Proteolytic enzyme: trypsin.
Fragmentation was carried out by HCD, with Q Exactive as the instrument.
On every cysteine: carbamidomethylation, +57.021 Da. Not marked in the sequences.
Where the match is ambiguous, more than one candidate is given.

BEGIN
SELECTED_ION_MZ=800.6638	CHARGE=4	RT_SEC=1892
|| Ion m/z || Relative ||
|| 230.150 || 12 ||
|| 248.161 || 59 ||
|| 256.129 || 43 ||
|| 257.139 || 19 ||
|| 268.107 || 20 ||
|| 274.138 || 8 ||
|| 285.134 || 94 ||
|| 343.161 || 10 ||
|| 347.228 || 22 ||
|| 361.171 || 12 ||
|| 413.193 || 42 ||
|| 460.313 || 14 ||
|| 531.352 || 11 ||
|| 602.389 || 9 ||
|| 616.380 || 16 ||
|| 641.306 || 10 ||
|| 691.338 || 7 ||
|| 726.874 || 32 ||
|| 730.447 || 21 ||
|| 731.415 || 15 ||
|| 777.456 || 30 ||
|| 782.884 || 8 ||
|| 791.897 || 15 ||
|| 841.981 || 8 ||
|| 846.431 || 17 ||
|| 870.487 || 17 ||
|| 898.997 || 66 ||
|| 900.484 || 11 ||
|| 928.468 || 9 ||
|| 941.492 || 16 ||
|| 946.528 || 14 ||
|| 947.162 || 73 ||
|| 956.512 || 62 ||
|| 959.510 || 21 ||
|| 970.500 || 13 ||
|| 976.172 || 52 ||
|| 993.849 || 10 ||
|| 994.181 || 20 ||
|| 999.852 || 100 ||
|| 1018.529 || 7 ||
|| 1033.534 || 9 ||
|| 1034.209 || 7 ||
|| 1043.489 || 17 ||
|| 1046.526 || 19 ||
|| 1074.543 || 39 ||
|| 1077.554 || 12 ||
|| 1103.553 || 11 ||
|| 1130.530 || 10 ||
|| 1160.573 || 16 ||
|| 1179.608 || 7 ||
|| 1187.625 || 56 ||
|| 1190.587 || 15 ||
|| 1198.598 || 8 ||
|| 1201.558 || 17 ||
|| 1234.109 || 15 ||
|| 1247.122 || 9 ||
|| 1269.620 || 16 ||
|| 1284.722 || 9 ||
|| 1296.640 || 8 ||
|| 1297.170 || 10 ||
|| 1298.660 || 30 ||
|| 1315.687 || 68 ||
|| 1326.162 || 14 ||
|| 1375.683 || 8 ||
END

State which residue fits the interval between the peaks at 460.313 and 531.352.
A difference of 71.039 is observed; it matches alanine (A), residue mass 71.037.

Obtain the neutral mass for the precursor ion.
In daltons, 3198.626, from (m/z − 1.00728) × 4.

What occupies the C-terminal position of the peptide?
K (lysine).

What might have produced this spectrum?
TTASPLRDGFGGQDGGELRPLQSEGAAALVTK - 99%

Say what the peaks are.
m/z 248.161: y2 +TK
m/z 347.228: y3 +V
m/z 460.313: y4 +L
m/z 531.352: y5 +A
m/z 602.389: y6 +A
m/z 730.447: y8 +GA
m/z 946.528: y10 +SE
m/z 1284.722: y13 +PLQ
m/z 777.456: y15^2 +LR
m/z 841.981: y16^2 +E
m/z 870.487: y17^2 +G
m/z 898.997: y18^2 +G
m/z 956.512: y19^2 +D
m/z 1077.554: y22^2 +GGQ
m/z 1179.608: y24^2 +GF
m/z 947.162: y28^3
m/z 976.172: y29^3 +S
m/z 999.852: y30^3 +A
m/z 1033.534: y31^3 +T
m/z 274.138: b3 +TTA
m/z 361.171: b4 +S
m/z 1046.526: b10
m/z 1103.553: b11 +G
m/z 1160.573: b12 +G
m/z 230.150: y2-H2O
m/z 256.129: b3-H2O
m/z 343.161: b4-H2O
m/z 1018.529: a10